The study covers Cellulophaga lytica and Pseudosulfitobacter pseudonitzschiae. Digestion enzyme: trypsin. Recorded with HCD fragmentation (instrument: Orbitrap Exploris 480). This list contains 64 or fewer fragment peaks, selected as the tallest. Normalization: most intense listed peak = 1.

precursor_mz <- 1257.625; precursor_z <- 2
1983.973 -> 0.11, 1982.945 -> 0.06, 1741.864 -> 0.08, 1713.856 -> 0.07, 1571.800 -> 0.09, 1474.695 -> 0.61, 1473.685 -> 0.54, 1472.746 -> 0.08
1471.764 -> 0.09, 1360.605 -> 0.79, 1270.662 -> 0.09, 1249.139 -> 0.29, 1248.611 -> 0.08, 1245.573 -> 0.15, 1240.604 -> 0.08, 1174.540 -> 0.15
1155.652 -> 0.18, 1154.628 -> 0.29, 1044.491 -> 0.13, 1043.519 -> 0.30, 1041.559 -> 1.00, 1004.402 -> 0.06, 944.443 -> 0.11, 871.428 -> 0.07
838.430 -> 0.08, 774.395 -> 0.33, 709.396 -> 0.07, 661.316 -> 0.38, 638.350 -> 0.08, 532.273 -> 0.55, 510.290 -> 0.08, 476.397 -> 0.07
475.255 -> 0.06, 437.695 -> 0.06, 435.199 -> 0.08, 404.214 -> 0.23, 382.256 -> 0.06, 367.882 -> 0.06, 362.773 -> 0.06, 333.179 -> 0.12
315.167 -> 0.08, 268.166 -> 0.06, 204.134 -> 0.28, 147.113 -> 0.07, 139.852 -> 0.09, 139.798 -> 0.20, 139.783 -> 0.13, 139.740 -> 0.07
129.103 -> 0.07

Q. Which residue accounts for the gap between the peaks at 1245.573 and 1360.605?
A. The gap equals 115.032 and corresponds to aspartate (D), which has a residue mass of 115.027.

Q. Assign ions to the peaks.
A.
147.11: y1 +K
204.13: y2 +G
333.18: y3 +E
404.21: y4 +A
475.26: y5 +A
532.27: y6 +G
661.32: y7 +E
774.40: y8 +I
1041.56: y11 +PGI
1154.63: y12 +I
1471.76: y15 +MAD
435.20: b3 +YRD
1174.54: b9
1245.57: b10 +A
1360.61: b11 +D
1473.69: b12 +I
1982.95: b17
129.10: y1-18
315.17: y3-18
1248.61: p-18^2
268.17: internal IPG
510.29: internal PGIIE
1474.70: b12 M+1

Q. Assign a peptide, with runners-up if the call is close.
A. YRDFQSFVMADIPGIIEGAAEGK (very strong)

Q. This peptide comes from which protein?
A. GTPase Obg (obg, F0REG0, Cellulophaga lytica), residues 206 to 228.

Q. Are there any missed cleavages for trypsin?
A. Number missed: 1, directly after R2.